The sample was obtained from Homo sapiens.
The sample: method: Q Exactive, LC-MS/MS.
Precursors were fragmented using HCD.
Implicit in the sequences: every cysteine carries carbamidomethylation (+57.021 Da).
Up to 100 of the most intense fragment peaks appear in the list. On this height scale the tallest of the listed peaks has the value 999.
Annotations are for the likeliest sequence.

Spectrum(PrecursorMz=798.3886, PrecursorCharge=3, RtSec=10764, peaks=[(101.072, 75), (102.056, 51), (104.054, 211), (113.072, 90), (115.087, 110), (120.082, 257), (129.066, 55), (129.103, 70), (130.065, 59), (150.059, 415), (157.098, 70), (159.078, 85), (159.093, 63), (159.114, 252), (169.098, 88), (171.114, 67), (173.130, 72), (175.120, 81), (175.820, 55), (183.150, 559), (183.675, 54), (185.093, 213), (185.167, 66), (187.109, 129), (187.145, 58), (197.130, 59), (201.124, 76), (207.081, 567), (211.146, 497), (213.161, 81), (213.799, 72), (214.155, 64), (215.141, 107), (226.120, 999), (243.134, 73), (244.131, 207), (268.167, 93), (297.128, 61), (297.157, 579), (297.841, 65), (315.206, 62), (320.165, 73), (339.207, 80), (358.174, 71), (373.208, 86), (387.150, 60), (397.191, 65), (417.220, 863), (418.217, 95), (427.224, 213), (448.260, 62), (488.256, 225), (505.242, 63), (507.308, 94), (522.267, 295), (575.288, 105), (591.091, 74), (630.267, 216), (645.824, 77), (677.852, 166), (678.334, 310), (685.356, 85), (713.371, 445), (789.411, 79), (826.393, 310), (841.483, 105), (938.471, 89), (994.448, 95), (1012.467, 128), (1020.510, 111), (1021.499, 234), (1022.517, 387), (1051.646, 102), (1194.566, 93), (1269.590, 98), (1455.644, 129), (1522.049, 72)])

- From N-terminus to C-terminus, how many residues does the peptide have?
  The peptide has 24 residues.

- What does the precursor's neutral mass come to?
  Computed: 2392.144 Da. Method: (m/z − 1.00728) × 3.

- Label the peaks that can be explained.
  101.072 -> immonium Q | 102.056 -> immonium E | 104.054 -> immonium M | 129.103 -> int(VG-CO) | 150.059 -> y1+ | 157.098 -> int(VG) | 159.114 -> a2+ | 169.098 -> b2-H2O+ | 171.114 -> int(LG) | 173.130 -> int(SL-CO) | 183.150 -> int(PL-CO) | 187.109 -> b2+ | 197.130 -> int(PV) | 201.124 -> int(SL) | 207.081 -> y2+ | 211.146 -> int(PL) | 215.141 -> int(LE-CO) | 226.120 -> b3-H2O+ | 243.134 -> int(LE) | 244.131 -> b3+ | 268.167 -> int(PLG) | 297.157 -> int(PQA) | 320.165 -> y3+ | 339.207 -> int(APLG) | 417.220 -> y4+ | 488.256 -> y5+ | 522.267 -> int(PQPQA) | 630.267 -> b7+ | 713.371 -> y7+ | 826.393 -> b9+ | 938.471 -> y9+ | 994.448 -> b11-H2O+ | 1012.467 -> b11+ | 1194.566 -> b13-H2O+

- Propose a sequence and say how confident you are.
  SVGVGDDPVGESLENPQPQAPLGM
Estimated probability: 99%